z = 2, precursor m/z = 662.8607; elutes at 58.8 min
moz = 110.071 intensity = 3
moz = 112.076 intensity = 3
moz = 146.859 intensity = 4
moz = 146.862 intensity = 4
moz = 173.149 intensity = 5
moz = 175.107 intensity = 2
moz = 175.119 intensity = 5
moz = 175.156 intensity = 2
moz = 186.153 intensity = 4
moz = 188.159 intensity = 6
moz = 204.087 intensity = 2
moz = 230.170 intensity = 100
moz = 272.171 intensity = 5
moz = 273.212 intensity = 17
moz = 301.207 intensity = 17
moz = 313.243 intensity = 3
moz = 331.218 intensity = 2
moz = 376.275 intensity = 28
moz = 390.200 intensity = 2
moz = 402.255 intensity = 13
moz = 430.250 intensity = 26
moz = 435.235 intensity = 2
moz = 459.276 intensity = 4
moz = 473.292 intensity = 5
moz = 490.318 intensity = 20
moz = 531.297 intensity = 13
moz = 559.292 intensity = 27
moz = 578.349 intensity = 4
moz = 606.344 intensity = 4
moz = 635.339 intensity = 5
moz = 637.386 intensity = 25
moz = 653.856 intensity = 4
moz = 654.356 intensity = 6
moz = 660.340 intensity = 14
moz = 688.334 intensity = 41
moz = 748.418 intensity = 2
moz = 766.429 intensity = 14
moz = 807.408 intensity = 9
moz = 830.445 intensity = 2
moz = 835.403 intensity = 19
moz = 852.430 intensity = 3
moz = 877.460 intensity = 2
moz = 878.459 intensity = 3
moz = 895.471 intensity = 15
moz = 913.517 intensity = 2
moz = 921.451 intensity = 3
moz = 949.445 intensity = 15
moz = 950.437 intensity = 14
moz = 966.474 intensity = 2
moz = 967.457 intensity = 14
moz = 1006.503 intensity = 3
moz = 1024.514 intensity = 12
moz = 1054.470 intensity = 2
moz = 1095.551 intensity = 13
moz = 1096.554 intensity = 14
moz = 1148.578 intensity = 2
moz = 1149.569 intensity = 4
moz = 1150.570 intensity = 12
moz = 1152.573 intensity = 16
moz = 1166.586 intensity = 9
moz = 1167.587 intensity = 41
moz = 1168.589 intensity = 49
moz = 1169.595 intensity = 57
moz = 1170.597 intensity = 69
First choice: [TMT6plex]-AEEEFNK[TMT6plex] (confidence 99%)
Monoisotopic mass: 1323.7076 Da | Error: -0.6 ppm | Cleavages seen: 6 of 6 | Neutral mass: 1323.707 Da
Annotation:
| m/z | ion |
|---|---|
| 230.17 | cleaved tag |
| 273.21 | a1 |
| 301.21 | b1 |
| 376.28 | y1 |
| 402.26 | a2 |
| 430.25 | b2 |
| 473.29 | y2-NH3 |
| 490.32 | y2 |
| 531.30 | a3 |
| 559.29 | b3 |
| 637.39 | y3 |
| 653.86 | precursor-H2O++ |
| 654.36 | precursor-H2O++ 13C |
| 660.34 | a4 |
| 688.33 | b4 |
| 748.42 | y4-H2O |
| 766.43 | y4 |
| 807.41 | a5 |
| 835.40 | b5 |
| 877.46 | y5-H2O |
| 895.47 | y5 |
| 921.45 | a6 |
| 949.45 | b6 |
| 950.44 | b6 13C |
| 1006.50 | y6-H2O |
| 1024.51 | y6 |

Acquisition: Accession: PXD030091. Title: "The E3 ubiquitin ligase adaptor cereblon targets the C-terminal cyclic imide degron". Species in the dataset: Homo sapiens and Bos taurus. Experimental condition: strain: MM.1S; material: cells. The enzyme used for digestion was trypsin. Recorded with HCD fragmentation (instrument: Orbitrap Fusion Lumos).